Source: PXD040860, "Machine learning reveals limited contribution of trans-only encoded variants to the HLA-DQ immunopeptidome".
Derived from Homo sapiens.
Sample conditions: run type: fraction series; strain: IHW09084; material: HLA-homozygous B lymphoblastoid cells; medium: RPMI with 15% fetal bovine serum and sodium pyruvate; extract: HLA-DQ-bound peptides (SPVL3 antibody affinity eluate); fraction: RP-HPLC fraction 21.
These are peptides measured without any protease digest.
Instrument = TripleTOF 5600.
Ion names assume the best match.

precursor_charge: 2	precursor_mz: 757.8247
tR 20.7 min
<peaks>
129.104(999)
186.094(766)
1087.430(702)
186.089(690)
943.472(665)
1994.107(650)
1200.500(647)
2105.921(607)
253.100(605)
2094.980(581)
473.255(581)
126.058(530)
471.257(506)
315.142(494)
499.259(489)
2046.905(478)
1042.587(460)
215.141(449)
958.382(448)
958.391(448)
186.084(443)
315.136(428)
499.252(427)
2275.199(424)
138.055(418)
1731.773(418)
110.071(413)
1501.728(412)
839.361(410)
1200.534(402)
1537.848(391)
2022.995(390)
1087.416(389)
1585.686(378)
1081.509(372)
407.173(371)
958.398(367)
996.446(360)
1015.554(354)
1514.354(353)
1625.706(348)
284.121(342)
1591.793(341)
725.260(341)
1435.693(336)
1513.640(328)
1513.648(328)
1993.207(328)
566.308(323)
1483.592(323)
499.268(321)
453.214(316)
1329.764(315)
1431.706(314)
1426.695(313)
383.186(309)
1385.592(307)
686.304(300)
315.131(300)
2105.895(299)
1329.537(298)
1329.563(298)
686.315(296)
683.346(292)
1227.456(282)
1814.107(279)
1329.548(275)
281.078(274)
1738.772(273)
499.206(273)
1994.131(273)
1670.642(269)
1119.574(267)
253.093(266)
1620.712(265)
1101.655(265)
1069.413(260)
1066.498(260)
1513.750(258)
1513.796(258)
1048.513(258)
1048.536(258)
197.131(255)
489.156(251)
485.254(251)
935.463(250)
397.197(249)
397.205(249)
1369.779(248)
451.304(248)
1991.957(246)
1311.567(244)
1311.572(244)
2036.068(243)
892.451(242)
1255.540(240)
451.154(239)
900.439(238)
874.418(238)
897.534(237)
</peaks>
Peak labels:
499.206: y4
958.391: y8
1087.430: y9 +E
1200.534: y10 +L
1329.563: y11 +E
186.089: b2 +GQ
315.131: b3 +E
725.260: y6-NH3
1069.413: y9-H2O
1311.567: y11-H2O
110.071: imm. H
Proposed sequence: GQELECLQDHLDD
Match probability: 0.90
Modified residues: none
Calculated monoisotopic mass: 1513.6355 Da
Matched intensity: 12%
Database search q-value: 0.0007
Protein match: Golgi apparatus protein 1 (GLG1, Q92896)
Taxon: Homo sapiens